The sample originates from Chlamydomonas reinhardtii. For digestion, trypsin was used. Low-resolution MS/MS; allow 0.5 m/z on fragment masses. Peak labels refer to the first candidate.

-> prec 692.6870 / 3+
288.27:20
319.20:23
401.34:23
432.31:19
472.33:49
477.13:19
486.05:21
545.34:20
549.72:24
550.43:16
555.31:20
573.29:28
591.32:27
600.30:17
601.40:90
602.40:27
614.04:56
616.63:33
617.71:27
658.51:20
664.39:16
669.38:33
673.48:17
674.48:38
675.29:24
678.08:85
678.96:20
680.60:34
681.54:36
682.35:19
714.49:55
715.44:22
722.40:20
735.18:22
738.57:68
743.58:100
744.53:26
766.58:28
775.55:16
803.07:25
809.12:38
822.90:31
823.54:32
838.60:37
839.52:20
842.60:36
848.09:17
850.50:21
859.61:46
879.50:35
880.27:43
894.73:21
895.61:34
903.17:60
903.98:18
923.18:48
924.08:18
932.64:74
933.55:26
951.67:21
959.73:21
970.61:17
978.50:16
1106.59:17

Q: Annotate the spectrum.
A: 288.27 is y2; 401.34 is y3; 472.33 is y4; 601.40 is y5; 714.49 is y6; 842.60 is y7; 970.61 is y8; 486.05 is y8++; 549.72 is y9++; 614.04 is y10++; 678.08 is y11++; 743.58 is y12++; 809.12 is y13++; 859.61 is y14++; 903.17 is y15++; 959.73 is y16++; 591.32 is b6; 722.40 is b7; 850.50 is b8; 978.50 is b9; 1106.59 is b10; 738.57 is b13++; 803.07 is b14++; 838.60 is b15++; 951.67 is b17++; 573.29 is b6-H2O; 432.31 is a5; 602.40 is y5 isotope; 715.44 is y6 isotope

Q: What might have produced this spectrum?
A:
- SALSTMMQQQQQLEALLR (firm, 99%)

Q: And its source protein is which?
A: Uncharacterized protein (CHLRE_02g111800v5, A0A2K3E312), residues 408 to 425.

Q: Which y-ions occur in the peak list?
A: y2, y3, y4, y5, y6, y7, y8, y9, y10, y11, y12, y13, y14, y15 and y16.

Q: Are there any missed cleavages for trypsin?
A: No, none.

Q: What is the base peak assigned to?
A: The peak at m/z 743.58 is the ion y12++, which here means the last 12 residues (MQQQQQLEALLR), charge 2+.